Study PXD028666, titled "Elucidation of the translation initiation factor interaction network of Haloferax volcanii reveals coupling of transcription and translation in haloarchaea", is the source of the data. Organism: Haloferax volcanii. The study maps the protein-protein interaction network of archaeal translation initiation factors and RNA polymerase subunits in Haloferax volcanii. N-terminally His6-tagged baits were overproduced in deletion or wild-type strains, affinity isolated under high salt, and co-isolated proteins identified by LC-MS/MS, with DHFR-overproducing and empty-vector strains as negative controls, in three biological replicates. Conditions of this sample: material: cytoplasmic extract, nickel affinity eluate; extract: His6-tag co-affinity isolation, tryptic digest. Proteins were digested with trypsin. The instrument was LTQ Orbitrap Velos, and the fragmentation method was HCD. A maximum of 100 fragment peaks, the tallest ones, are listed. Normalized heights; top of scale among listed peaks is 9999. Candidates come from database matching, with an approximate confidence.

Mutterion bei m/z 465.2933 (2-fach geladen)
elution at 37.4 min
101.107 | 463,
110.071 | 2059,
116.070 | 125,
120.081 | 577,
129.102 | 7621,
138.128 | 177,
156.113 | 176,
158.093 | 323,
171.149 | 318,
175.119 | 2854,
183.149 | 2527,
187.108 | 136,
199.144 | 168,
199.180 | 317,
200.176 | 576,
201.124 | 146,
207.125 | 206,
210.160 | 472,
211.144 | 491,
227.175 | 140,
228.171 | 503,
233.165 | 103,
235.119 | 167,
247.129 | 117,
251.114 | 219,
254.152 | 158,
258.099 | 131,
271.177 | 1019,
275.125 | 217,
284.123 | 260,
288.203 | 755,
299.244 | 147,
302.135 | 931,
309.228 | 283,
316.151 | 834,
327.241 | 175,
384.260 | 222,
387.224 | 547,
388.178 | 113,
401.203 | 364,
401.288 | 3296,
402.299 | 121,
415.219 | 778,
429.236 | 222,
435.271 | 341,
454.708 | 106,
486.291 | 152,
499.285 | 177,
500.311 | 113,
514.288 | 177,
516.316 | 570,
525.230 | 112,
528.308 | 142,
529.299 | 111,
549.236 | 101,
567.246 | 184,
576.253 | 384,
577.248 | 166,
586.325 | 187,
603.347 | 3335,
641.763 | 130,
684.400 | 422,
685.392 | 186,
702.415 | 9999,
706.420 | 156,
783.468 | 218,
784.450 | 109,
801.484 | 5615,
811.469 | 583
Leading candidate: KVVSDLIR
Confidence in the match: very high
Mods: none | Chemical formula: C41H76N12O12 | Precursor error: +1.6 ppm | Explained intensity: 67% | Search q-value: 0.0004 | Measured neutral mass: 928.572 Da | Stretches of unproven order: none
Fragment annotation: [(101.107, "a1"), (158.093, "y1-NH3"), (171.149, "int. VV-CO"), (175.119, "y1"), (187.108, "int. VS"), (199.144, "int. VV"), (199.180, "int. LI-CO"), (200.176, "a2"), (210.160, "b2-H2O"), (211.144, "b2-NH3"), (227.175, "int. LI"), (228.171, "b2"), (271.177, "y2-NH3"), (284.123, "int. VSD-H2O"), (288.203, "y2"), (299.244, "a3"), (302.135, "int. VSD"), (309.228, "b3-H2O"), (316.151, "int. SDL"), (327.241, "b3"), (384.260, "y3-NH3"), (401.203, "int. VVSD"), (401.288, "y3"), (415.219, "int. VSDL"), (429.236, "int. SDLI"), (499.285, "y4-NH3"), (516.316, "y4"), (529.299, "b5"), (586.325, "y5-NH3"), (603.347, "y5"), (684.400, "y6-H2O"), (685.392, "y6-NH3"), (702.415, "y6"), (783.468, "y7-H2O"), (784.450, "y7-NH3"), (801.484, "y7")]